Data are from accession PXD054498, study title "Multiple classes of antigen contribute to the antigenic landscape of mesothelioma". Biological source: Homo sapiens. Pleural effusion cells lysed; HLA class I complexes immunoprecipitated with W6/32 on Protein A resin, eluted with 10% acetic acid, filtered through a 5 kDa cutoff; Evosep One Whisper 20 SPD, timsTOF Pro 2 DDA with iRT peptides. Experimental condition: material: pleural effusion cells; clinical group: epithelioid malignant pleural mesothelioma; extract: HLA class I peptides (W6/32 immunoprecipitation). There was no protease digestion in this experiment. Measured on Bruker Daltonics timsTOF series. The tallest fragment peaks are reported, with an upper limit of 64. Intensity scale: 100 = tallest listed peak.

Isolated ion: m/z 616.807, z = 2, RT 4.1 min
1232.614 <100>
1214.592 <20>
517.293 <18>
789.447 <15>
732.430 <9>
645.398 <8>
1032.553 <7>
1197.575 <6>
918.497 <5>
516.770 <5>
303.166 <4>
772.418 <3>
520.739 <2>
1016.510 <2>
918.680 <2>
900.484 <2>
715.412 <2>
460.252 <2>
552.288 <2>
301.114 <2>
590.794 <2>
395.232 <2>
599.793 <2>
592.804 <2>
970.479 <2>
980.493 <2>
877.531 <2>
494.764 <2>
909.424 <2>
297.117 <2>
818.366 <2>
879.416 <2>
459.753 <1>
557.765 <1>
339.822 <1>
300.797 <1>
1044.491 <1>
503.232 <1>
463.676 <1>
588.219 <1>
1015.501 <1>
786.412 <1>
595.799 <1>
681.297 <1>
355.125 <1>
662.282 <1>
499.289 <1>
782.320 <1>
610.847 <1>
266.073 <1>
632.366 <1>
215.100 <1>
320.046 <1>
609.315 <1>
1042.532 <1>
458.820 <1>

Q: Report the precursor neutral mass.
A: Taking the proton mass 1.00728 off the m/z and then multiplying by 2 gives 1231.599 Da.

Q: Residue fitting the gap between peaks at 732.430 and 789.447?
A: The distance between the peaks is 57.017, which fits the residue mass of glycine (G), 57.021.

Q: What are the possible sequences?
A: EANEGSKTLQR (0.99)

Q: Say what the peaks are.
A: 303.166 y_2 +QR; 517.293 y_4 +TL; 645.398 y_5 +K; 732.430 y_6 +S; 789.447 y_7 +G; 395.232 y_7 2+; 918.497 y_8 +E; 459.753 y_8 2+; 1032.553 y_9 +N; 516.770 y_9 2+; 552.288 y_10 2+ +A; 588.219 b_6; 499.289 y_4-H2O; 715.412 y_6-NH3; 772.418 y_7-NH3; 900.484 y_8-H2O; 1015.501 y_9-NH3; 297.117 b_3-H2O; 520.739 b_10-H2O 2+; 1232.614 precursor; 301.114 int(NEG)